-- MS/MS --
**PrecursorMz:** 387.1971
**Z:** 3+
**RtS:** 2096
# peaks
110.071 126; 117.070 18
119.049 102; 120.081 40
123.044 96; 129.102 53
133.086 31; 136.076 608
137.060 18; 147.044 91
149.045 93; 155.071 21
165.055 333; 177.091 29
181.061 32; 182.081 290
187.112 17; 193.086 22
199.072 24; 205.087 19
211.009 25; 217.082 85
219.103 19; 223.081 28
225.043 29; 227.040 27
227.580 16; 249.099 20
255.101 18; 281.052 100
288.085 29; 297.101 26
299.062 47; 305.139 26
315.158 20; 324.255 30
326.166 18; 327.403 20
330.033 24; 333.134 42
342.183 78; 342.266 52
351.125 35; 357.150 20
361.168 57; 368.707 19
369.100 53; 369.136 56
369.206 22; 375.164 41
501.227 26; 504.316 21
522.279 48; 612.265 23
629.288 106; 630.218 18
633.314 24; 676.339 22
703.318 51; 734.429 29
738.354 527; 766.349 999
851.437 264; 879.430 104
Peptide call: DEKQQHIVY
Confidence in the match: 99%
Mods: none
Elemental formula: C51H78N14O17
Theoretical neutral mass: 1158.5669 Da
Precursor error: +2.2 ppm
Explained intensity: 60%
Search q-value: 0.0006
Protein match: E3 ubiquitin-protein ligase Mdm2 (MDM2, Q00987)
Protein's organism: Homo sapiens
Residues the ladder does not order: D1-Q4
Ion assignments: 110.071: Imm-H; 136.076: Imm-Y; 182.081: y(1)+; 217.082: a(2)+; 375.164: b(6)-NH3++; 501.227: b(4)+; 522.279: int(KQQH); 612.265: b(5)-NH3+; 629.288: b(5)+; 738.354: a(6)+; 766.349: b(6)+; 851.437: a(7)+; 879.430: b(7)+

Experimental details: Sample species: Homo sapiens. The sample: material: primary tumor tissue (rectum); clinical group: rectum adenocarcinoma; extract: HLA class I peptides (W6/32 immunoprecipitation). The peptides went into the measurement without being digested by a protease. Measurements were performed with Orbitrap Ascend as the instrument.